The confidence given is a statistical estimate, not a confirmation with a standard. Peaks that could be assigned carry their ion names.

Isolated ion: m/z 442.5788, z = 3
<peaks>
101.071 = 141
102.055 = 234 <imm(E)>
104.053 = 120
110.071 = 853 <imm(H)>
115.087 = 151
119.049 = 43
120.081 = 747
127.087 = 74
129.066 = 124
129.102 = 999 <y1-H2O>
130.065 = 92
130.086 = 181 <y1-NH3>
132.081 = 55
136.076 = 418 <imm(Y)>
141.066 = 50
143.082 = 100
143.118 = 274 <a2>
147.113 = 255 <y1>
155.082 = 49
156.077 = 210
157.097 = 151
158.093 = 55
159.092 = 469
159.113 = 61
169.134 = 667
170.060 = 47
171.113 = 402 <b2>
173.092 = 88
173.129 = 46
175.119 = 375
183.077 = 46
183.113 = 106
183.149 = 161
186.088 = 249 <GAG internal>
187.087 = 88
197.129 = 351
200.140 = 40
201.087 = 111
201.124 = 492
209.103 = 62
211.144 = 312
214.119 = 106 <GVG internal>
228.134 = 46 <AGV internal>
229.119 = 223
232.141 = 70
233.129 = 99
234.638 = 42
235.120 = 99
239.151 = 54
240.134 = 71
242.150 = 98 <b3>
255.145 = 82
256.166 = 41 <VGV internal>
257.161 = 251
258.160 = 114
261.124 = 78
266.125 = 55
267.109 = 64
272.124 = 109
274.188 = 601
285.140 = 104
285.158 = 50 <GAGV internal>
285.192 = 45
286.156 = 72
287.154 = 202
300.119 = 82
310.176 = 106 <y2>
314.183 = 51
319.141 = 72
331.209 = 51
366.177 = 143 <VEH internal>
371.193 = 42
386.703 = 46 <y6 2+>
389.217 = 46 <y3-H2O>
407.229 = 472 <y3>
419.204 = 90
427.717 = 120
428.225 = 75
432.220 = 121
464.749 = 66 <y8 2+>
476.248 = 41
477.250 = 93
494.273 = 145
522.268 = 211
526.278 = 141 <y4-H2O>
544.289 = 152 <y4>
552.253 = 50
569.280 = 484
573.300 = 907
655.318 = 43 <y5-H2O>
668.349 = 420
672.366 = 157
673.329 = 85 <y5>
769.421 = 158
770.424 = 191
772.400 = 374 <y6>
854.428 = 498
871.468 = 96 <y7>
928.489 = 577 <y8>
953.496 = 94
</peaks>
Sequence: LGAGVGVVEHPYK (0.99)
Mods: none
Mass error: +0.5 ppm
Intensity explained: 35%
Bond coverage: 10 of 12
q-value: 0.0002
Observed mass: 1324.715 Da

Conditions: Digestion enzyme: trypsin. Fragmentation technique: HCD.